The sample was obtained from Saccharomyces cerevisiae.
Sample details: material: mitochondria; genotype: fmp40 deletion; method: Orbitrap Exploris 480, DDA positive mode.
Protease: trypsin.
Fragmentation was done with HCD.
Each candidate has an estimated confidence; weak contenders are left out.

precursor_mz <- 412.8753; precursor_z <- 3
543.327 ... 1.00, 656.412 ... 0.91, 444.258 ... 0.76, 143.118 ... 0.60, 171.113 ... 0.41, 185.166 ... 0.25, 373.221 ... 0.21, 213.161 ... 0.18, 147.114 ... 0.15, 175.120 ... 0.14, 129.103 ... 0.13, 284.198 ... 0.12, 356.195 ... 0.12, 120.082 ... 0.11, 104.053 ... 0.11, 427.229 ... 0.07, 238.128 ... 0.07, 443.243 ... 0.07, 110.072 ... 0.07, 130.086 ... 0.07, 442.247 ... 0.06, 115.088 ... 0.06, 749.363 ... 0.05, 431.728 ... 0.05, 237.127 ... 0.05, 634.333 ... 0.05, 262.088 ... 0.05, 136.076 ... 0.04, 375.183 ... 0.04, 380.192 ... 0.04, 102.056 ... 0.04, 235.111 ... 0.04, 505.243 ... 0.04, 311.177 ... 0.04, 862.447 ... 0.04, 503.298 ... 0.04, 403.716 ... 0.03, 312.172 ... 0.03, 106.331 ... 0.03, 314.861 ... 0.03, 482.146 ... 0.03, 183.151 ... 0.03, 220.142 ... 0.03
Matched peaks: [(147.114, "y1 +K"), (503.298, "y4 +NNK"), (634.333, "y5 +M"), (749.363, "y6 +D"), (375.183, "y6 2+"), (862.447, "y7 +L"), (431.728, "y7 2+"), (262.088, "b2 +NM[+15.9949]"), (129.103, "y1-H2O"), (130.086, "y1-NH3"), (104.053, "Imm-M")]
Plausible peptides:
1. NM[+15.9949]LLDMNNKK (0.90)
PTMs: oxidation on M2; Molecular formula: C50H89N15O17S2; Calculated mass: 1235.6002 Da; Mass error: +3.1 ppm; Share of listed intensity explained: 12%; Bonds covered: 6 of 9; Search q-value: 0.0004; Protein's organism: Saccharomyces cerevisiae; Measured neutral mass: 1235.604 Da; Order not fixed by the main ion series: N1-M2, N7-K9
Looks chimeric with: AVIVAPTR [z=2] - b2 171.113, y1 175.120, b3 284.198, y3 373.221, y4 444.258, y5 543.327, y6 656.412